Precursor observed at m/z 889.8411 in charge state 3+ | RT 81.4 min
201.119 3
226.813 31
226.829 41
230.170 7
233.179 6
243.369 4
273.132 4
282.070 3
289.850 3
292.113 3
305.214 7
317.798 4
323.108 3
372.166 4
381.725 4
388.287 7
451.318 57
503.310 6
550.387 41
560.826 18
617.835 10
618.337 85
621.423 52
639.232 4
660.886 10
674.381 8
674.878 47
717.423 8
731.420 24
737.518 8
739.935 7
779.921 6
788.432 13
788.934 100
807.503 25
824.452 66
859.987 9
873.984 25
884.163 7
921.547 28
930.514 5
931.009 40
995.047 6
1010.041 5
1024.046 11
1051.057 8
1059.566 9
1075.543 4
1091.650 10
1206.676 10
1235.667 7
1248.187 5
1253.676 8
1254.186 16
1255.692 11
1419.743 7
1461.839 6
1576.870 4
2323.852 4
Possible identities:
1) [+304.2071]-K[+304.2071]MHDDLIDAVNWAVK[+304.2071] 0.99
Elemental formula: C102[13C]21H198N24[15N]6O32S | Calculated monoisotopic mass: 2666.5036 Da | Mass error: -0.8 ppm | Matched intensity: 73% | Cleavages seen: 13 of 14 | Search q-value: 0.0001 | From protein: Dipeptidyl anminopeptidase (Bd2519, Q6MK90) | Location: 465-479 | Neutral mass: 2666.501 Da
Peak assignments: whole tag (305.214), NWA internal (372.166), y1 (451.318), b3²⁺ (503.310), y2 (550.387), b4²⁺ (560.826), b5²⁺ (618.337), y3 (621.423), b6²⁺ (674.878), b7²⁺ (731.420), b1 (737.518), b8-H2O²⁺ (779.921), b8²⁺ (788.934), y4 (807.503), b9²⁺ (824.452), b10²⁺ (873.984), prec-NH3³⁺ (884.163), y5 (921.547), b11²⁺ (931.009), b12²⁺ (1024.046), b13-NH3²⁺ (1051.057), b13²⁺ (1059.566), y7 (1091.650), y8 (1206.676), b5 (1235.667), b7 (1461.839), b8 (1576.870)

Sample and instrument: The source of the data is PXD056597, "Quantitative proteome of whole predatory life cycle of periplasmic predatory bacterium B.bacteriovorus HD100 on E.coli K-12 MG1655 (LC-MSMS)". Species sampled: Bdellovibrio bacteriovorus HD100. Sample conditions: strain: HD100 and K-12 MG1655; material: cell pellet; genotype: wild type; medium: Ca/HEPES buffer. Proteolysis: trypsin. Data were collected on Orbitrap Fusion Lumos.